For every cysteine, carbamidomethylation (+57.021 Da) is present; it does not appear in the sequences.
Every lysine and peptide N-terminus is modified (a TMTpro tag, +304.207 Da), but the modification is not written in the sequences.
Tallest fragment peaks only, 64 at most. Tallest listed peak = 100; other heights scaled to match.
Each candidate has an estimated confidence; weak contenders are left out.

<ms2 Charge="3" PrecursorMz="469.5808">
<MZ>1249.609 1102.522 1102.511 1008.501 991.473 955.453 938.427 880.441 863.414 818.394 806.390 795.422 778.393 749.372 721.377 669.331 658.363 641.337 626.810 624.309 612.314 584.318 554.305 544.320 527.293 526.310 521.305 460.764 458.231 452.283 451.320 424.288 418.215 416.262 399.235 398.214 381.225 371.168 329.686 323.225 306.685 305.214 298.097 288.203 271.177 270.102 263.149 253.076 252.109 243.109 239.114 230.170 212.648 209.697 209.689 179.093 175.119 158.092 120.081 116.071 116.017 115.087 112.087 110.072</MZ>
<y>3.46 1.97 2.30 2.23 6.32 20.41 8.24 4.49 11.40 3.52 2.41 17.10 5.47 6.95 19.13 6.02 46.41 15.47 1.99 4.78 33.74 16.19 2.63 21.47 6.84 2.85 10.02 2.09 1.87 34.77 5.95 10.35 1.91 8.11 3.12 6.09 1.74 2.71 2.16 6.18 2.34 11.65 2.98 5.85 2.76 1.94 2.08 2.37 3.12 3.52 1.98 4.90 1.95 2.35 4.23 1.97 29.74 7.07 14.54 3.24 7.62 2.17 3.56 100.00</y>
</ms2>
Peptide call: FCHNQQLR [confident, 99%]
Calculated monoisotopic mass: 1405.7209 Da
Precursor error: -0.3 ppm
Intensity explained: 83%
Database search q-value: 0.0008
Neutral mass: 1405.721 Da
Identified fragments:
imm H	110.07
y5	658.36
b1	452.28
b2	612.31
y1	175.12
y4	544.32
y7	955.45
a3	721.38
y6	795.42
a2	584.32
y5-NH3	641.34
imm F	120.08
tag ion	305.21
b4	863.41
a1	424.29
y7-NH3	938.43
y3	416.26
y1-NH3	158.09
b3	749.37
y4-NH3	527.29
b5	991.47
y6 2+	398.21
y2	288.20
y6-NH3	778.39
imm R-NH3	112.09
NQ internal	243.11
HN internal	252.11
y3-NH3	399.24
CH internal	298.10
y4-H2O	526.31
y2-NH3	271.18
NQQ internal	371.17
b6-NH3	1102.51
y5 2+	329.69
CH-CO internal	270.10

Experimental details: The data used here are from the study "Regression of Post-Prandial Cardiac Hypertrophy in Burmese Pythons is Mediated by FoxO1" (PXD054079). Derived from Python bivittatus. Sample details: material: heart ventricle tissue; mixed: pooled feeding timepoints (TMT multiplex). Enzyme used for proteolysis: trypsin. The instrument in this experiment was Q Exactive HF-X. Fragment peaks have been charge-reduced to 1+ wherever their charge could be determined.